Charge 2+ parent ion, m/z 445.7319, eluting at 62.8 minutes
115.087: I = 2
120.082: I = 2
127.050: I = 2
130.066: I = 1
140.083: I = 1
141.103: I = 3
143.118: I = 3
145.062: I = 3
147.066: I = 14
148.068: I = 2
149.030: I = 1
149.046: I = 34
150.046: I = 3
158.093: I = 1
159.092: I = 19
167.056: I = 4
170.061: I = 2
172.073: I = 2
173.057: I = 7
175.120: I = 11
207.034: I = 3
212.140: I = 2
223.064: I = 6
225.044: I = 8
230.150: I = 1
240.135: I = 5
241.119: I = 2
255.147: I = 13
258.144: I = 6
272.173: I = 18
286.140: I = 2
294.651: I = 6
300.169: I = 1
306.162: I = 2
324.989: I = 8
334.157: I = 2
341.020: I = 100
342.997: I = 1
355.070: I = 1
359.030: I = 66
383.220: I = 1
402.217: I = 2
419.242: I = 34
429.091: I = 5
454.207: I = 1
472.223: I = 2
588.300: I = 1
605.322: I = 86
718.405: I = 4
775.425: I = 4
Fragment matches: 120.082: Imm-F, 145.062: a2, 158.093: y1-NH3, 159.092: Imm-W, 173.057: b2, 175.120: y1, 255.147: y2-NH3, 258.144: a3, 272.173: y2, 286.140: b3, 294.651: y4-NH3 2+, 306.162: internal WF-CO, 334.157: internal WF, 402.217: y3-NH3, 419.242: y3, 454.207: b4-H2O, 472.223: b4, 588.300: y4-NH3, 605.322: y4, 718.405: y5, 775.425: y6
Proposed peptide: N[+0.9840]GIWFPR
Certainty: near certain
Mods: deamidation on N1
Chemical formula: C43H59N11O10
Theoretical neutral mass: 889.4446 Da
Cleavages seen: 6 of 6
Neutral mass: 889.449 Da

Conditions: Source species: Saccharomyces cerevisiae. Proteolytic enzyme: trypsin. Fragmentation | HCD.